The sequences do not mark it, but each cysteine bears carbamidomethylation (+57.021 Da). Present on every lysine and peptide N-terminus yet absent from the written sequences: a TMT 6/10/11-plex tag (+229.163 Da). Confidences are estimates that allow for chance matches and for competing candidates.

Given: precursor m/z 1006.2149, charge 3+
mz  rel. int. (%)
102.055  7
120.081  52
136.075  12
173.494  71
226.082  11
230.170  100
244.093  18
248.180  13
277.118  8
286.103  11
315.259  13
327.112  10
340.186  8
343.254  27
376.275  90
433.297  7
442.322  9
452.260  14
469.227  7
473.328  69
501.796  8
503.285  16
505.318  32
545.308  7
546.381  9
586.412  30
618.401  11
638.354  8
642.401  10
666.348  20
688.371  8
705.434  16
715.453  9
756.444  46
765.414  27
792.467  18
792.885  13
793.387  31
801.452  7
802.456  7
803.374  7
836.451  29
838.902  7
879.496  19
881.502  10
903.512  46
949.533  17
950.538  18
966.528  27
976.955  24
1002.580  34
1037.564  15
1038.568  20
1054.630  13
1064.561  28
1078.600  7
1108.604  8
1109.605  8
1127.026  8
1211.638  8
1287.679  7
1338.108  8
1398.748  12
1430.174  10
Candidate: LVAENFVSESLSIPSCPLEELPK
Confidence: almost certain
Mods: only the fixed ones | Precursor mass error: -0.5 ppm | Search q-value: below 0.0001 | Observed mass: 3015.623 Da | Residues the ladder does not order: A3-E4, S8-I13, P14-C16, P17-E19
Marked peaks: 376.28 is y1, 473.33 is y2, 586.41 is y3, 715.45 is y4, 1054.63 is y7, 1398.75 is y10, 343.25 is b1, 442.32 is b2, 642.40 is b4, 756.44 is b5, 903.51 is b6, 1002.58 is b7, 1287.68 is b10-H2O, 315.26 is a1, 340.19 is PLE internal, 469.23 is PLEE internal, 102.06 is imm. E, 120.08 is imm. F, 230.17 is tag ion

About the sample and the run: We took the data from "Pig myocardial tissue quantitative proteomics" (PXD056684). Species of origin: Sus scrofa domesticus. Recorded for this sample: strain: Large White; material: myocardial tissue. Enzymatic digestion was performed using trypsin. Which instrument and fragmentation? Orbitrap Fusion and HCD.